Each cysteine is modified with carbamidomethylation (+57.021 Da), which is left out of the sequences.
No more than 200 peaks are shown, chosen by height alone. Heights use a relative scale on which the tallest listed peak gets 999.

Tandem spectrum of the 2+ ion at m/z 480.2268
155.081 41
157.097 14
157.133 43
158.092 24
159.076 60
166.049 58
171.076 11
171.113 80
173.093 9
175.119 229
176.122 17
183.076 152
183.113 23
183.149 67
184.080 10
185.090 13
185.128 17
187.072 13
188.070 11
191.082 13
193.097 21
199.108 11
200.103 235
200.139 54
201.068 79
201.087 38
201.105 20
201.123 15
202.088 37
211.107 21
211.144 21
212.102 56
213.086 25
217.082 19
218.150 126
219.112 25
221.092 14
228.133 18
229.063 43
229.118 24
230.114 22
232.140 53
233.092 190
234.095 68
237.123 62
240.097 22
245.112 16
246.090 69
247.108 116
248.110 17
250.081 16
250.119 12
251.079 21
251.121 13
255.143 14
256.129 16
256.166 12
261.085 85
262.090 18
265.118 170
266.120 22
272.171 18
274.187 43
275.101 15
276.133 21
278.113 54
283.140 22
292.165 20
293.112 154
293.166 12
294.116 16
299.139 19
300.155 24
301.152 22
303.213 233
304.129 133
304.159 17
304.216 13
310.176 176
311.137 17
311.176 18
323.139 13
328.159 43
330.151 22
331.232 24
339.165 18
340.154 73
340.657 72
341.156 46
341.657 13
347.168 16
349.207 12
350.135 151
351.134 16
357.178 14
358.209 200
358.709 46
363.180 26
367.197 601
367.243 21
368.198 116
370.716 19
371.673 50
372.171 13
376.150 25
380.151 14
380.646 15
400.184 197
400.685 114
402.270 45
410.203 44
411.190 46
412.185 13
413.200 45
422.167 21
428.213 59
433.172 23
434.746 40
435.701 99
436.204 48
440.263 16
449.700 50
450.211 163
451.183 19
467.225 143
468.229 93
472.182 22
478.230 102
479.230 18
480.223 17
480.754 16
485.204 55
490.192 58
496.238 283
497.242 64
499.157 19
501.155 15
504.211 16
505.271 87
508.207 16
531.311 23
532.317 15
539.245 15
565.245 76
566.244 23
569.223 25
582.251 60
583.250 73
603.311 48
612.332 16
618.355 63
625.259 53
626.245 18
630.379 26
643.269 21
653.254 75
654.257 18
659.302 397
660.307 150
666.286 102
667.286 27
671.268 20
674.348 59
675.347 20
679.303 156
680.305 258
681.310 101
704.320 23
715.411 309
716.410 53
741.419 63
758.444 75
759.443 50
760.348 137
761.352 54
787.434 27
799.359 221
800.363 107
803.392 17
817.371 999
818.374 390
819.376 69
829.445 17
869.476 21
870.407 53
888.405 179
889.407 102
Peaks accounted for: [(310.18, "y2 +YK"), (367.20, "y3 +G"), (496.24, "y4 +E"), (659.30, "y5 +Y"), (330.15, "y5^2"), (760.35, "y6 +T"), (817.37, "y7 +G"), (888.41, "y8 +A"), (200.10, "b3 +AAG"), (301.15, "b4 +T"), (292.17, "y2-H2O"), (478.23, "y4-H2O"), (371.67, "y6-H2O^2"), (799.36, "y7-H2O"), (400.18, "y7-H2O^2"), (870.41, "y8-H2O"), (435.70, "y8-H2O^2"), (283.14, "b4-H2O"), (480.22, "p^2"), (212.10, "int(AGT-H2O)"), (230.11, "int(AGT)"), (350.14, "int(YEG)"), (451.18, "int(GTYE)"), (351.13, "int(YEG) iso1"), (368.20, "y3 iso1"), (372.17, "y6-H2O^2 iso1"), (400.69, "y7-H2O^2 iso1"), (436.20, "y8-H2O^2 iso1"), (479.23, "y4-H2O iso1"), (497.24, "y4 iso1"), (660.31, "y5 iso1"), (761.35, "y6 iso1"), (800.36, "y7-H2O iso1"), (818.37, "y7 iso1"), (819.38, "y7 iso2"), (889.41, "y8 iso1")]
Candidates, best first:
1. AAGTYEGYK (firm)
Formula: C43H62N10O15 | Monoisotopic mass: 958.4396 Da | Precursor error: -0.6 ppm | Backbone bonds with an ion: 7 of 8 | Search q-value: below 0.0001 | Precursor neutral mass: 958.439 Da | Residues the ladder does not order: Y8-K9
Probable co-eluting peptide: YNPDYER, charge 2, m/z 478.71; its peaks: y1 175.12, b2 278.11, y2 304.16, y3 467.23, b4 490.19, y4 582.25, b5 653.25, y5 679.30

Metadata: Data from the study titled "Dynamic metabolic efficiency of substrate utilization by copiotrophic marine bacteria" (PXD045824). The study's record names Alteromonas macleodii and Ruegeria pomeroyi DSS-3. Recorded for this sample: strain: DSS-3; material: cells; medium: acetate. The proteins had been digested by trypsin. Recorded on Orbitrap Fusion.